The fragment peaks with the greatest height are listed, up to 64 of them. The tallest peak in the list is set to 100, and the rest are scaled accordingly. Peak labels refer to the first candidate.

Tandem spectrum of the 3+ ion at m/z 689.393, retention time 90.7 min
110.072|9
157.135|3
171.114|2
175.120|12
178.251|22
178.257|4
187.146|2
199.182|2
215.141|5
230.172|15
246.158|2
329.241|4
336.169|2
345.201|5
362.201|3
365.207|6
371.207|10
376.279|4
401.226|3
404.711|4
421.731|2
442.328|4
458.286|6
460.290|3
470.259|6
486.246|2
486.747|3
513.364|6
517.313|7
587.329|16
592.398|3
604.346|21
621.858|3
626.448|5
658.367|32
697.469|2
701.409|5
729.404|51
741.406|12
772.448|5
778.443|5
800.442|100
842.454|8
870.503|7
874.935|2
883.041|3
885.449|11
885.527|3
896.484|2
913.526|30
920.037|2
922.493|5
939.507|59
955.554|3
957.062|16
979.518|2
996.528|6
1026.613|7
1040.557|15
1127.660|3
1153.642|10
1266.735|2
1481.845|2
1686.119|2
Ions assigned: 175.12 = y1 +R, 246.16 = y2 +A, 460.29 = y4 +LT, 517.31 = y5 +G, 604.35 = y6 +S, 741.41 = y7 +H, 371.21 = y7 2+, 842.45 = y8 +T, 421.73 = y8 2+, 939.51 = y9 +P, 470.26 = y9 2+, 1040.56 = y10 +T, 1153.64 = y11 +L, 1266.74 = y12 +I, 345.20 = b1 +[+229.1629]-D, 458.29 = b2 +L, 587.33 = b3 +E, 658.37 = b4 +A, 729.40 = b5 +A, 800.44 = b6 +A, 913.53 = b7 +I, 1026.61 = b8 +L, 1127.66 = b9 +T, 362.20 = y7-H2O 2+, 701.41 = a5, 772.45 = a6, 885.53 = a7, 171.11 = internal GL, 187.15 = internal LT-CO, 215.14 = internal LT, 336.17 = internal PTH, 110.07 = immonium H, 230.17 = cleaved tag
Candidates:
1) [+229.1629]-DLEAAAILTPTHSGLTAR - high, 99%
Modified residues: a TMT 6/10/11-plex tag on the N-terminus | Chemical formula: C87[13C]4H153N24[15N]O29 | Calculated monoisotopic mass: 2065.1371 Da | Species: Desulfitobacterium hafniense | Observed mass: 2065.157 Da | Order taken from the database: L15-T16

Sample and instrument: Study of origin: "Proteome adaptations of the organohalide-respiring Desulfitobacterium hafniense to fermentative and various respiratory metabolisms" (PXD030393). The biological material was derived from Desulfitobacterium hafniense DCB-2. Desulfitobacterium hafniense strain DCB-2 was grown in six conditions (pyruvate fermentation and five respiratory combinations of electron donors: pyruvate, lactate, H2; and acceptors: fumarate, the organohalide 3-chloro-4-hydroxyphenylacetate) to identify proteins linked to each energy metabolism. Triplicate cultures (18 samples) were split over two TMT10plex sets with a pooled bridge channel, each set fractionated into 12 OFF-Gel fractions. Sample details: strain: DCB-2; material: cells; extract: OFF-Gel peptide fraction; fraction: 03. The peptides result from digestion with trypsin. MS instrument: Orbitrap Fusion Lumos | fragmentation: HCD.